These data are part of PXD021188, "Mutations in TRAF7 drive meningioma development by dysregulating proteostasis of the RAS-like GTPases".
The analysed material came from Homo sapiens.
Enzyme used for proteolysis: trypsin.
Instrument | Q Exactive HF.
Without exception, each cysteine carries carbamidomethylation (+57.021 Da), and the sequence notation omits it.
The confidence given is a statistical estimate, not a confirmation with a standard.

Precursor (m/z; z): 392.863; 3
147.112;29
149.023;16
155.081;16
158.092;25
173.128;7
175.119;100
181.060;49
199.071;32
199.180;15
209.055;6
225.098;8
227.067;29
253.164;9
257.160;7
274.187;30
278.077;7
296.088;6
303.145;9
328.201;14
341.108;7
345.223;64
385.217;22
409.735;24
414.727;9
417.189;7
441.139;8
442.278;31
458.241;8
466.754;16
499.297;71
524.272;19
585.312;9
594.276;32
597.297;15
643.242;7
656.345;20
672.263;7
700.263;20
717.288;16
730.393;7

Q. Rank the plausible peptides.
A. EDNYRGPAVR
Confidence: 0.99

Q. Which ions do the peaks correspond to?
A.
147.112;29 unknown
149.023;16 unknown
155.081;16 internal GP
158.092;25 y1-NH3
173.128;7 unknown
175.119;100 y1
181.060;49 unknown
199.071;32 unknown
199.180;15 unknown
209.055;6 unknown
225.098;8 unknown
227.067;29 b2-H2O
253.164;9 unknown
257.160;7 y2-NH3
274.187;30 y2
278.077;7 unknown
296.088;6 unknown
303.145;9 unknown
328.201;14 y6²⁺
341.108;7 b3-H2O
345.223;64 y3
385.217;22 unknown
409.735;24 y7²⁺
414.727;9 unknown
417.189;7 unknown
441.139;8 unknown
442.278;31 y4
458.241;8 y8-NH3²⁺
466.754;16 y8²⁺
499.297;71 y5
524.272;19 y9²⁺
585.312;9 unknown
594.276;32 unknown
597.297;15 unknown
643.242;7 unknown
656.345;20 unknown
672.263;7 unknown
700.263;20 unknown
717.288;16 b6-H2O
730.393;7 unknown